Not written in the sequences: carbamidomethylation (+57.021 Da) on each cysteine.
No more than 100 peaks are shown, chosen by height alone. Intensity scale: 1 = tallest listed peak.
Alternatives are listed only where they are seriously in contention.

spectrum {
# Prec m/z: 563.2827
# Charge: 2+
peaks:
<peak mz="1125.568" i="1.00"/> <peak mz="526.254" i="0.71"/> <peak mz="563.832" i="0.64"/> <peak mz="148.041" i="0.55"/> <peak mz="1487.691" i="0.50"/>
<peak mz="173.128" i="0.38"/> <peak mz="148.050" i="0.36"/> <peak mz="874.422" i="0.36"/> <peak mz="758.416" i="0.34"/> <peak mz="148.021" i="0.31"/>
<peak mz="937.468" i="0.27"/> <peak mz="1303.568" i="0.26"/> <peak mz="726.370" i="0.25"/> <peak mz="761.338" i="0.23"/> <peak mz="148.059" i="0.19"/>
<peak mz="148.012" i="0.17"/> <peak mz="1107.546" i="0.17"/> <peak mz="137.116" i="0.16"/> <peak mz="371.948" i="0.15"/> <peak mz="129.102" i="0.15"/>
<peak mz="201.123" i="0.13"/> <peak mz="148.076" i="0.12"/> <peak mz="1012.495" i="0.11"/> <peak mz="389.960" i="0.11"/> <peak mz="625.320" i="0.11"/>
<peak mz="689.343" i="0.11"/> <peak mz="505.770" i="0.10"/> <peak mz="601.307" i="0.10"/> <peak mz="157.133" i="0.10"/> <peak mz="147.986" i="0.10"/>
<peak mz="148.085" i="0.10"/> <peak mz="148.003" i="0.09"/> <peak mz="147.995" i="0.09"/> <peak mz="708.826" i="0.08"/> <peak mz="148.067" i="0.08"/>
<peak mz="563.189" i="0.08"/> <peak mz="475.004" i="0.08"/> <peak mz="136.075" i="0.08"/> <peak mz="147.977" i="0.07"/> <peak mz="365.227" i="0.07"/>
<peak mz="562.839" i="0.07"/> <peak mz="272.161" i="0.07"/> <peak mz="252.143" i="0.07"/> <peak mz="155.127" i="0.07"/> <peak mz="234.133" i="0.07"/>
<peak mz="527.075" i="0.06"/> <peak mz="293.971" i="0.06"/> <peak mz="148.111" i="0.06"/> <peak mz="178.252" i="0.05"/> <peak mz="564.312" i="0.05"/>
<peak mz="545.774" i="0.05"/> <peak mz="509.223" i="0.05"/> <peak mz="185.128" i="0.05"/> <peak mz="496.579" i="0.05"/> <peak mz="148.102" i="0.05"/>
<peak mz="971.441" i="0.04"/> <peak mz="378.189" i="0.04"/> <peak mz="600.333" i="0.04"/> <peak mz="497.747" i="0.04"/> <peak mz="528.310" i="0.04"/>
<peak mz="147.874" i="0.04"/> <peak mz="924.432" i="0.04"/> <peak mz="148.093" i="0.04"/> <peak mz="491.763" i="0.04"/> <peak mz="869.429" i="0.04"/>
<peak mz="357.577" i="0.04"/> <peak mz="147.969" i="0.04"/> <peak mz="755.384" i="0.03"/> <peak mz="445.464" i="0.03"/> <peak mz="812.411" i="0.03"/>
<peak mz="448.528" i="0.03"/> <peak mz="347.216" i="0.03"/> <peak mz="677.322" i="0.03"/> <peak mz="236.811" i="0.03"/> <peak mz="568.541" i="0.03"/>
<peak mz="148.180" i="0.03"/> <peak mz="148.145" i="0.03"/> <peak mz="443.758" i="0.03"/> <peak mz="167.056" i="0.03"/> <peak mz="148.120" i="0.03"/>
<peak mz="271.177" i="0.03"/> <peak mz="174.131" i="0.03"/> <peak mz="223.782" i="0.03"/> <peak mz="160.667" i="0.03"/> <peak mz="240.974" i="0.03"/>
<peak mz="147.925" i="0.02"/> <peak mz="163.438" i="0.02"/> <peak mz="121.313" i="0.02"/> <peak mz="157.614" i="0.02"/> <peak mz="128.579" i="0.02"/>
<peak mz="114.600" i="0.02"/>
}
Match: DK(+8.01)LCGPYEK(+8.01)
Posterior probability: 0.70
Alternatives: other (0.30)
Fragment assignments:
874.422 y7
761.338 y6
137.116 y1-H2O
505.770 y8^2
601.307 y5
136.075 imm Y
365.227 b3
252.143 b2
155.127 y1
234.133 b2-H2O
971.441 b8
347.216 b3-H2O

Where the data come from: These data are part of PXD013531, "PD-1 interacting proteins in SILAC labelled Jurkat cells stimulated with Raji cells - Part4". The sample was obtained from Homo sapiens. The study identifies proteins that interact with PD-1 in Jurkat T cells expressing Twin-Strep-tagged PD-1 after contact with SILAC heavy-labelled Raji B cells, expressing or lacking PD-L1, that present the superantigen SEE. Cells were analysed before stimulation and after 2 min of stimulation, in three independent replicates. Recorded for this sample: strain: Jurkat T cells with heavy-labelled Raji B cells; material: PD-1-OST affinity-purified complexes from cell lysate; extract: Strep-Tactin affinity purification. Proteins were proteolysed with trypsin. Acquired on Orbitrap Fusion Lumos. Fragment peaks have been charge-reduced to 1+ wherever their charge could be determined.